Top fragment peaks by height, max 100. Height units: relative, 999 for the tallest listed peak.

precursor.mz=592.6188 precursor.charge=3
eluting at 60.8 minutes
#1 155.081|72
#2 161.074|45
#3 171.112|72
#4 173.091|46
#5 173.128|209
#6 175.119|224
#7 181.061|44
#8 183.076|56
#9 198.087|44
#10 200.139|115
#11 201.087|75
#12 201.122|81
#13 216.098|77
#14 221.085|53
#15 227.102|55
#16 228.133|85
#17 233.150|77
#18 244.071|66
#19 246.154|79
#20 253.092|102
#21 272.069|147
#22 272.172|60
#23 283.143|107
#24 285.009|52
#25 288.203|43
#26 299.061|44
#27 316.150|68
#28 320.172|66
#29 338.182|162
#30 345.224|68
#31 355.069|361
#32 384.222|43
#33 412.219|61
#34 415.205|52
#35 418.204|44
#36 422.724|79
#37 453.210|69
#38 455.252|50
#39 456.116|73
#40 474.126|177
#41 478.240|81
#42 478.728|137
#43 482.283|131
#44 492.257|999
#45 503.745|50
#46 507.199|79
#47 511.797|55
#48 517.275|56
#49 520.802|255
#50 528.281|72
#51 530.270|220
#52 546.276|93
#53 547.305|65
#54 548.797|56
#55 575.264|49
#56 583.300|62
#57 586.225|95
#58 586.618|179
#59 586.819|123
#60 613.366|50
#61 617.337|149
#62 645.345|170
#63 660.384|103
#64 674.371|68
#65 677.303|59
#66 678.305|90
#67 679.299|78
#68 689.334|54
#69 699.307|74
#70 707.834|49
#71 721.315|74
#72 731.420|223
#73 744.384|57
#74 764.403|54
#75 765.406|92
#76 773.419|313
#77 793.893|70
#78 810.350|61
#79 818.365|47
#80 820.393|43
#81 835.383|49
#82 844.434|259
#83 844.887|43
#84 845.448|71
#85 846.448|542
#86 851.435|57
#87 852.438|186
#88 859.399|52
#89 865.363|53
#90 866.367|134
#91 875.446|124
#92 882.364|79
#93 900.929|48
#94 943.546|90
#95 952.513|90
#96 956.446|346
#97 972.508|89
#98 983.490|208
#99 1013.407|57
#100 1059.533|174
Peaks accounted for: 175.119 = y1 | 246.154 = y2 | 345.224 = y3 | 482.283 = y4 | 645.345 = y5 | 844.434 = y7 | 422.724 = y7^2 | 972.508 = y8 | 1059.533 = y9 | 530.270 = y9^2 | 744.384 = y13^2 | 478.240 = y8-17^2 | 272.069 = b2-17 | 474.126 = b4-17 | 586.225 = b5-18 | 699.307 = b6-18 | 586.618 = precursor-18^3 | 316.150 = internal-SDL
Proposed peptide: QC(+57.02)SDLLSQAQYHVAR
Conf.: 99%
Formula: C74H118N24O25S
Precursor error: -4.2 ppm
Share of listed intensity explained: 21%
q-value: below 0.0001
Protein: RNA polymerase-associated protein CTR9 homolog (Ctr9, G3HYL1)
Taxon: Cricetulus griseus
Precursor neutral mass: 1774.835 Da
Residues whose order the peaks leave open: Q1-C2, S3-L6, A9-Q10

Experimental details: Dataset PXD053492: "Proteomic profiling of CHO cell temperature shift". The sample is from Cricetulus griseus. Conditions of this sample: strain: CHO-K1 (monoclonal antibody producing); material: cells; medium: SFM-II; treatment: temperature shift to 31 °C. The digestion used trypsin. Recorded with HCD fragmentation (instrument: Orbitrap Eclipse).